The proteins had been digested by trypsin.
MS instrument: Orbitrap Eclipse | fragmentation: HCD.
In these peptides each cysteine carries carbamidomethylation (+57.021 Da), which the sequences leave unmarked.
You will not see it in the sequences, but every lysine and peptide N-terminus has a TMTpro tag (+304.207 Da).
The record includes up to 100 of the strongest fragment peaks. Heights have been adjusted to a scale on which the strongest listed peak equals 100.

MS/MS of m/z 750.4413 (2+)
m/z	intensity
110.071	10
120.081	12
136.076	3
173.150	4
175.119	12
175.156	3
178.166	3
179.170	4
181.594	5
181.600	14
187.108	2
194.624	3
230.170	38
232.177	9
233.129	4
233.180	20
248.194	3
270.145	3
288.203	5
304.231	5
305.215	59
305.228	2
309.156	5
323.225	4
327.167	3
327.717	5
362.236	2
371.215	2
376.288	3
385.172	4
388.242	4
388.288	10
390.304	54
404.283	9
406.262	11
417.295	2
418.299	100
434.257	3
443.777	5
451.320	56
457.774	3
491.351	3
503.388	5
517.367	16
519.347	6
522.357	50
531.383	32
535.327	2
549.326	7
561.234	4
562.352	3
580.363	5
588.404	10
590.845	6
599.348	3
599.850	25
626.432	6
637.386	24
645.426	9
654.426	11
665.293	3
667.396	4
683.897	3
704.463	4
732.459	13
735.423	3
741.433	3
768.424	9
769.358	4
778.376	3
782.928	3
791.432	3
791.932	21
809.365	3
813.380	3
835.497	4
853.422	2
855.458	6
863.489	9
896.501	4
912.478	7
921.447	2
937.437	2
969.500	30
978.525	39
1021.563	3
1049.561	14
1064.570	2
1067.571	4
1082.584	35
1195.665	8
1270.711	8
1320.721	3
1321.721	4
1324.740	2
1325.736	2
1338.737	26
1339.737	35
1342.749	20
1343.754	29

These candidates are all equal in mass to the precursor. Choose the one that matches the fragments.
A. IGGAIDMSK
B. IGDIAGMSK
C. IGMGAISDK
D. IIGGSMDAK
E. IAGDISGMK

Option D.

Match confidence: 99%
Ion assignments: 451.320 y1 +K | 522.357 y2 +A | 637.386 y3 +D | 768.424 y4 +M | 855.458 y5 +S | 912.478 y6 +G | 969.500 y7 +G | 1082.584 y8 +I | 418.299 b1 +I | 531.383 b2 +I | 588.404 b3 +G | 645.426 b4 +G | 732.459 b5 +S | 978.525 b7 +MD | 1049.561 b8 +A | 1064.570 y8-H2O | 390.304 a1 | 503.388 a2 | 704.463 a5 | 1021.563 a8 | 741.433 precursor-H2O++ | 305.215 tag ion